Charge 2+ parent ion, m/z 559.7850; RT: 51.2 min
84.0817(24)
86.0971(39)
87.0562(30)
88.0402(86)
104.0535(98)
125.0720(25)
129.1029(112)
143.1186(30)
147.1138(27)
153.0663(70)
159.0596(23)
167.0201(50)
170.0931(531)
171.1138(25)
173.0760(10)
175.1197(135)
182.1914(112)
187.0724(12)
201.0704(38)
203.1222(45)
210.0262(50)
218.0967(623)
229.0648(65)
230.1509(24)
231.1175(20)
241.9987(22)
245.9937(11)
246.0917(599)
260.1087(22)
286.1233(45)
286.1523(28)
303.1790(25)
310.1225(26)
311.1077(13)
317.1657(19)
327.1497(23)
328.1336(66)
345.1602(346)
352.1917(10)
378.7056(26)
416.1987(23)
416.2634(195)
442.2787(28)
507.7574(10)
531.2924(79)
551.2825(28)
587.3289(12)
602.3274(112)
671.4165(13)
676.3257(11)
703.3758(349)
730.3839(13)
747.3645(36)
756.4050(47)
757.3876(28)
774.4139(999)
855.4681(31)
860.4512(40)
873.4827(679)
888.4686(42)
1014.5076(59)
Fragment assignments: 86.0971 -> immonium L/I; 87.0562 -> a1; 88.0402 -> immonium D; 104.0535 -> immonium M; 143.1186 -> int(VA-CO); 171.1138 -> int(VA); 175.1197 -> y1; 187.0724 -> int(AD); 203.1222 -> int(MV-CO); 218.0967 -> a2; 229.0648 -> b2-NH3; 231.1175 -> int(MV); 246.0917 -> b2; 286.1523 -> y2-NH3; 303.1790 -> y2; 317.1657 -> a3; 327.1497 -> b3-H2O; 328.1336 -> b3-NH3; 345.1602 -> b3; 352.1917 -> y6++; 378.7056 -> y7-H2O++; 416.1987 -> b4; 416.2634 -> y3; 531.2924 -> y4; 602.3274 -> y5; 703.3758 -> y6; 756.4050 -> y7-H2O; 757.3876 -> y7-NH3; 774.4139 -> y7; 855.4681 -> y8-H2O; 873.4827 -> y8
Top candidate: NMVATADIQR
Reliability: 99%
Alternative assignments: none close
PTMs: none
Error: +0.4 ppm
Intensity explained: 76%
Bonds covered: 8 of 9
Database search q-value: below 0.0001

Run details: Proteins were digested with trypsin. What were the spectra measured on? Q Exactive.